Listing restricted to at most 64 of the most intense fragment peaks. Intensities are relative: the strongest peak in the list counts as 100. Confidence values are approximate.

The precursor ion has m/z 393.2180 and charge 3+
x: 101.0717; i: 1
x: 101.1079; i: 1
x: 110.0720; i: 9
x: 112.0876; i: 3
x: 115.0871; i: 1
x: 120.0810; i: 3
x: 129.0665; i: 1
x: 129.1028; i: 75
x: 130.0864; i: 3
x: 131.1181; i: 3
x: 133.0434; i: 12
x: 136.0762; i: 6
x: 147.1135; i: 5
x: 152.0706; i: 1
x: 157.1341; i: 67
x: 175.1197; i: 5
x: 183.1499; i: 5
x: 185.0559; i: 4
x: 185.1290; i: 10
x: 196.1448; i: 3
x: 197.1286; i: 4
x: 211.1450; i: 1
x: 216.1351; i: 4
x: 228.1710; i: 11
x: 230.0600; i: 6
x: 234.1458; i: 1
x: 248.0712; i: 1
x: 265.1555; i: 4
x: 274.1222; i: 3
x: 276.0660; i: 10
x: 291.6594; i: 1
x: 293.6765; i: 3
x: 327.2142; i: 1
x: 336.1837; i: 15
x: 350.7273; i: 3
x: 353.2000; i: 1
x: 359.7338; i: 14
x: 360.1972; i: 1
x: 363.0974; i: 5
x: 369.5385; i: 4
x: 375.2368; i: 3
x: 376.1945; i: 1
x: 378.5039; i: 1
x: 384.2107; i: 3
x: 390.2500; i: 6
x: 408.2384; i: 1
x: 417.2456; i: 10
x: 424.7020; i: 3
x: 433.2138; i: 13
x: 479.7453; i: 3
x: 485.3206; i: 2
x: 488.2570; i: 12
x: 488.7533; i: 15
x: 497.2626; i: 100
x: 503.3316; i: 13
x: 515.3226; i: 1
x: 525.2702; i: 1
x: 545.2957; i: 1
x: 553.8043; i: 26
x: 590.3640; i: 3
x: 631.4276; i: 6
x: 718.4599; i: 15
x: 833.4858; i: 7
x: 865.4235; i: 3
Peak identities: {"147.1135": "y1", "234.1458": "y2", "390.2500": "y3", "503.3316": "y4", "631.4276": "y5", "718.4599": "y6", "359.7338": "y6²⁺", "833.4858": "y7", "417.2456": "y7²⁺", "497.2626": "y8²⁺", "553.8043": "y9²⁺", "369.5385": "y9³⁺", "185.1290": "b2", "129.1028": "y1-H2O", "130.0864": "y1-NH3", "216.1351": "y2-H2O", "485.3206": "y4-H2O", "350.7273": "y6-H2O²⁺", "408.2384": "y7-H2O²⁺", "488.2570": "y8-H2O²⁺", "488.7533": "y8-NH3²⁺", "545.2957": "y9-NH3²⁺", "157.1341": "a2", "248.0712": "internal C[Carbamidomethyl]D-CO", "274.1222": "internal LC[Carbamidomethyl]", "276.0660": "internal C[Carbamidomethyl]D", "363.0974": "internal C[Carbamidomethyl]DS", "101.1079": "K immonium", "112.0876": "R-NH3 immonium", "133.0434": "C(cam) immonium"}
Peptide call: ALC[Carbamidomethyl]DSKIRSK
Chance of being right: 99%
Monoisotopic mass: 1176.6285 Da | Precursor mass error: +3.1 ppm | Protein: DNA repair nuclease/redox regulator APEX1 (APEX1, P27695) | Organism: Homo sapiens | Precursor neutral mass: 1176.632 Da | Order taken from the database: none

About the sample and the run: The biological material was derived from Homo sapiens. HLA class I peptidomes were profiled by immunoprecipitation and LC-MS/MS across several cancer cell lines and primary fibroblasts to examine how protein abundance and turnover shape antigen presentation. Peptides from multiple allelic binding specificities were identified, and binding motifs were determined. Recorded for this sample: material: cells; extract: HLA class I bound peptides (immunoprecipitation); method: Q Exactive. Fragmentation = HCD.